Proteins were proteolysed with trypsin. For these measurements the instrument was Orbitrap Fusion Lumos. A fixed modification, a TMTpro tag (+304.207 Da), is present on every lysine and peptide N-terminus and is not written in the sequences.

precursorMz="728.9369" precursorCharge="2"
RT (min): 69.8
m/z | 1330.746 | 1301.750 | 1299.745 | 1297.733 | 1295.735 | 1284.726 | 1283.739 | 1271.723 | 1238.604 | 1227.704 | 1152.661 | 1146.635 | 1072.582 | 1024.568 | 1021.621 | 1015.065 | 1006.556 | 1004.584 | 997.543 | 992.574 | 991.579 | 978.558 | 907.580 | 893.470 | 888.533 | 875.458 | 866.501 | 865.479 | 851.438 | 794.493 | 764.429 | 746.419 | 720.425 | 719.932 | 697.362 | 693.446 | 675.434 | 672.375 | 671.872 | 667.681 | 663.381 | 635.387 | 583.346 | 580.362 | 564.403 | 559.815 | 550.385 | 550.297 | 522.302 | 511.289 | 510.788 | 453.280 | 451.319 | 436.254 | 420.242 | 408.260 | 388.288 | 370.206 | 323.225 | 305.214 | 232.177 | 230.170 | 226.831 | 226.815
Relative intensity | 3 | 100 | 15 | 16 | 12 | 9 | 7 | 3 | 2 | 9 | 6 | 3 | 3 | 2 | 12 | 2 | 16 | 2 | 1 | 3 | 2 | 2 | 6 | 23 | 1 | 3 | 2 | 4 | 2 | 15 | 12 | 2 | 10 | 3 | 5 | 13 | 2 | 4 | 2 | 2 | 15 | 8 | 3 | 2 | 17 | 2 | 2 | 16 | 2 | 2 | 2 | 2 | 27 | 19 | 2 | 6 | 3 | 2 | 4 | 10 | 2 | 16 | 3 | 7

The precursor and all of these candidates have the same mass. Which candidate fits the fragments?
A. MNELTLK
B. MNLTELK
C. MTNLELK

B, which is MNLTELK. Matches among the b and y ions: 8 for A, 12 for B and 8 for C.

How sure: 95%
Assigned peaks: 305.214 -> tag ion, 408.260 -> a1, 436.254 -> b1, 451.319 -> y1, 522.302 -> a2, 550.297 -> b2, 564.403 -> y2, 635.387 -> a3, 663.381 -> b3, 675.434 -> y3-H2O, 693.446 -> y3, 719.932 -> precursor-H2O 2+, 720.425 -> precursor-NH3 2+, 746.419 -> b4-H2O, 764.429 -> b4, 794.493 -> y4, 865.479 -> a5, 875.458 -> b5-H2O, 893.470 -> b5, 907.580 -> y5, 978.558 -> a6, 1006.556 -> b6, 1021.621 -> y6